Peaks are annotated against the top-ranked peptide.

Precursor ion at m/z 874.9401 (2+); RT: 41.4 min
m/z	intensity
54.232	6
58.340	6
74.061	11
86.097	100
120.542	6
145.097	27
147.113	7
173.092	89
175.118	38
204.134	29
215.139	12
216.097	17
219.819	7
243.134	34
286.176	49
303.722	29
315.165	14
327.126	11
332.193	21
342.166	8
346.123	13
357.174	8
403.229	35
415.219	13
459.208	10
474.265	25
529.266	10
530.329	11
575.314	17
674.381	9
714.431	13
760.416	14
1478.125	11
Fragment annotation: 74.061 (a1), 86.097 (imm. L/I), 145.097 (a2), 147.113 (y1), 173.092 (b2), 204.134 (y2), 215.139 (internal LE-CO), 216.097 (internal NT), 243.134 (internal LE), 286.176 (b3), 315.165 (y3-NH3), 332.193 (y3), 357.174 (internal LEN), 403.229 (y4), 415.219 (b4), 474.265 (y5), 529.266 (b5), 575.314 (y6), 674.381 (y7)
Ranked matches:
1) TALENTSATADVTAAQGK | 99%
Modifications: none
Molecular formula: C71H121N21O30
Theoretical neutral mass: 1747.8588 Da
Precursor mass error: +3.9 ppm
Share of listed intensity explained: 74%
Bond coverage: 11 of 17
Protein match: Exopolysaccharide export protein/domain GumC/Wzc1 (GumC) (R53137_KAKDMLNK_00104, A0ABN9YNG7)
Protein positions: 1819-1836
Observed mass: 1747.866 Da
Termini: one end was not made by the enzyme
Order taken from the database: T1-A2, T6-D11

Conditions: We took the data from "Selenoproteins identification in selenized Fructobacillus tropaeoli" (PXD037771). Taxonomy: Fructobacillus tropaeoli. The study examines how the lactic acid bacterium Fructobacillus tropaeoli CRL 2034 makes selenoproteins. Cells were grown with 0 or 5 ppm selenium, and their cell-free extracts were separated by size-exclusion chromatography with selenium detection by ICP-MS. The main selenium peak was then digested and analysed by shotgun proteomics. Recorded for this sample: strain: CRL 2034; material: cell-free extract; medium: MRSf; time: 24 h growth; extract: size-exclusion chromatography selenium peak fraction, trypsin digest. Digestion: trypsin. Data were collected with HCD fragmentation on Q Exactive HF.